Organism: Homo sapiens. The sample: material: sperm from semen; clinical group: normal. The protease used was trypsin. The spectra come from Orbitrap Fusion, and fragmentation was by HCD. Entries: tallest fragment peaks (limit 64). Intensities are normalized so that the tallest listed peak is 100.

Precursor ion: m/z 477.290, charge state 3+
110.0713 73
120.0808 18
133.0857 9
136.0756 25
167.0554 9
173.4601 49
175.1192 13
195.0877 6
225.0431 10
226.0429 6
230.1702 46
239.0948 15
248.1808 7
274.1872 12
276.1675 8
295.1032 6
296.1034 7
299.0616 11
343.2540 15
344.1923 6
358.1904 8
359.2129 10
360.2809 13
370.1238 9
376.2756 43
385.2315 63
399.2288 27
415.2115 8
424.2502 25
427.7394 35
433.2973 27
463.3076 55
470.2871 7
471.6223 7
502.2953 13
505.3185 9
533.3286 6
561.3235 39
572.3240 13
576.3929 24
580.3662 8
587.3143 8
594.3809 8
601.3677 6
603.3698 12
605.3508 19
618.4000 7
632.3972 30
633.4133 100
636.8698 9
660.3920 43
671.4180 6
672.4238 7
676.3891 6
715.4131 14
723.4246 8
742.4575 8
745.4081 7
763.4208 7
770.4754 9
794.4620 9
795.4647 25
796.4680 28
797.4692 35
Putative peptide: (tmt)-LW(diox)VHGLSK(tmt)
Assignment confidence: 90%
Runners-up: -
Elemental formula: C61[13C]8H110N14[15N]2O16; Calculated monoisotopic mass: 1428.8495 Da; Intensity explained: 46%; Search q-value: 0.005; Residues the ladder does not order: none
Fragment ions: 110.0713 [immonium H], 195.0877 [int(HG)], 230.1702 [cleaved tag], 343.2540 [b1], 376.2756 [y1], 399.2288 [b4^2], 427.7394 [b5^2], 463.3076 [y2], 533.3286 [a2], 561.3235 [b2], 576.3929 [y3], 632.3972 [a3], 633.4133 [y4], 660.3920 [b3], 770.4754 [y5]